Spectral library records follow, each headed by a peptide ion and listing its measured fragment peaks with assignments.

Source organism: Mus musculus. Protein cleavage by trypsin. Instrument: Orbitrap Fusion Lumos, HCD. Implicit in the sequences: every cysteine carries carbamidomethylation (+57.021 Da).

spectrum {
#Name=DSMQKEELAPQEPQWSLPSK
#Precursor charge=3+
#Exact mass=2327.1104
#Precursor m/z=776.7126
|Mass|INTENSITY|label|
|---|---|---|
|1346.633|10||
|1307.654|13||
|1296.661|27|y11|
|1283.668|11||
|1217.583|9||
|1199.604|11|y10|
|1194.558|12||
|1182.571|8|y10-NH3|
|1121.065|18||
|1089.528|10||
|1071.544|34|y9|
|1053.533|12|y9-H2O|
|1046.572|9||
|1032.472|50|b9|
|1015.465|10||
|1014.477|9||
|1009.989|9||
|982.493|9||
|966.472|12||
|961.450|29||
|960.494|22||
|959.506|36||
|957.955|10||
|948.467|10||
|944.483|9||
|942.502|94|y8|
|924.495|8|y8-H2O|
|919.387|9||
|917.448|8||
|908.967|19||
|908.450|11||
|903.438|8||
|900.451|8||
|859.416|20||
|856.428|10||
|856.123|13||
|855.774|8||
|848.350|30|b7|
|842.402|8||
|830.388|9||
|828.431|8|y7-NH3|
|823.897|9||
|773.358|10||
|766.363|11||
|759.379|8||
|757.392|8||
|745.377|15||
|738.359|11||
|727.374|8||
|719.310|16|b6|
|717.394|28|y6|
|701.295|8|b6-H2O|
|700.360|10|y6-NH3|
|682.340|9||
|681.362|9||
|676.355|14||
|674.339|13||
|654.330|13||
|648.836|26|y11(2+)|
|640.329|12|y11-NH3(2+)|
|613.303|9||
|612.314|17|internal-PQWSL|
|597.788|13||
|594.305|15||
|580.278|9|internal-PQEPQ|
|571.311|32||
|531.315|17|y5|
|514.934|14||
|499.231|14|internal-PQWS|
|481.225|13|b8(2+)|
|480.742|9||
|471.746|19||
|444.284|17|y4|
|443.217|9|internal-EELA|
|418.267|9||
|412.199|15|internal-PQW|
|397.207|9||
|355.162|59|internal-PQE|
|337.152|11|internal-PQE-H2O|
|331.198|91|y3|
|325.223|14||
|316.098|9|b3-H2O|
|313.190|9|y3-H2O|
|300.156|16||
|264.135|12||
|260.106|9||
|240.134|9||
|234.145|29|y2|
|231.098|10||
|227.103|29||
|226.119|100||
|201.124|9||
|199.108|26||
|198.124|13||
|197.128|15||
|195.076|9||
|175.119|10||
|171.113|13||
|169.133|12||
|167.081|23||
}
Match probability: 99%